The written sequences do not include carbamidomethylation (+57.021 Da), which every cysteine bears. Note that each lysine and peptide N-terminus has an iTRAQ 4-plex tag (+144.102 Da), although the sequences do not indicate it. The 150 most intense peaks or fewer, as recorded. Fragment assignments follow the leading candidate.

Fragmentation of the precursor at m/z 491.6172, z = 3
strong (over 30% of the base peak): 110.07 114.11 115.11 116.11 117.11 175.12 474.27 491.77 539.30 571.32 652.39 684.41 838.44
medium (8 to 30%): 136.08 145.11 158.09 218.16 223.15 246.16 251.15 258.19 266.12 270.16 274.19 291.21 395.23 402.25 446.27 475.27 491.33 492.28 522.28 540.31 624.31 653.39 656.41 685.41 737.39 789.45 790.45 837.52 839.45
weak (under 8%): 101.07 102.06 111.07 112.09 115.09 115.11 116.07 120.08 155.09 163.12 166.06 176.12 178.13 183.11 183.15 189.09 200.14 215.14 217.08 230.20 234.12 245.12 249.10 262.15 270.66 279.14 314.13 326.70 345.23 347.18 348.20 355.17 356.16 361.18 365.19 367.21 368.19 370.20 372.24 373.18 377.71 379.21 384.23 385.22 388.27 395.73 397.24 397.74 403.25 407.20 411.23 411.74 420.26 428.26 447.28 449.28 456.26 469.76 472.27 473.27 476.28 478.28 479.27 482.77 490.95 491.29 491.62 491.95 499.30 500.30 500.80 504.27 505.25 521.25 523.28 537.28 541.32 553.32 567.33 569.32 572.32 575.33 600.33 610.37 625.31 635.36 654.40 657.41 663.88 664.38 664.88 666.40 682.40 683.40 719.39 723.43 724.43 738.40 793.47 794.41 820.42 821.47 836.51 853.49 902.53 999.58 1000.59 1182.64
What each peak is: y1 (175.12), y2 (274.19), y3 (402.25), y4 (539.30), y4++ (270.16), y5 (652.39), y5++ (326.70), y6 (789.45), y6++ (395.23), y7 (902.53), y8 (999.58), y8++ (500.30), b1 (258.19), b2 (345.23), b3 (474.27), b4 (571.32), b5 (684.41), b6 (821.47), b6++ (411.23), b9++ (600.33), y1-NH3 (158.09), y3-H2O (384.23), y3-NH3 (385.22), y4-NH3 (522.28), y5-NH3 (635.36), b3-H2O (456.26), b4-H2O (553.32), b5-H2O (666.40), b9-NH3 (1182.64), a1 (230.20), a3 (446.27), a5 (656.41), a6 (793.47), precursor+++ (491.62), internal SE-CO (189.09), internal SE (217.08), internal LH-CO (223.15), internal LH (251.15), internal HQ (266.12), internal SEP (314.13), internal PLH (348.20), internal HQV (365.19), internal IHQ (379.21), internal IHQV (478.28), imm(Q) (101.07), imm(E) (102.06), imm(H) (110.07), imm(R-NH3) (112.09), intact tag (145.11), reporter ion (114.11), reporter ion (115.11), reporter ion (115.11), reporter ion (116.11), reporter ion (117.11), imm(H) 13C (111.07), y1 13C (176.12), y4++ 13C (270.66), y6++ 13C (395.73), y3 13C (403.25), b6++ 13C (411.74), a3 13C (447.28), b3 13C (475.27), b3 13C2 (476.28), precursor+++ 13C (491.95), y8++ 13C (500.80), y4-NH3 13C (523.28), y4 13C (540.31), y4 13C2 (541.32), b4 13C (572.32), y5 13C (653.39), y5 13C2 (654.40), a5 13C (657.41), b5 13C (685.41), y6 13C (790.45), y8 13C (1000.59)
Best candidate: ISEPLHIHQVR
Probability correct: 99%
Next best: none close
Molecular formula: C63[13C]3H109N20[15N]O17
Mass error: -5.7 ppm
Bond coverage: 10 of 10
Protein match: Acyl-coenzyme A thioesterase 9, mitochondrial (Acot9, Q9R0X4)
Location: 30-40
Protein's organism: Mus musculus
Measured neutral mass: 1471.830 Da
Order not fixed by the main ion series: none

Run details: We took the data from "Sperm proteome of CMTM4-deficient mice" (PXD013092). Taxonomy: Mus musculus. Digest: trypsin. The instrument used was Q Exactive.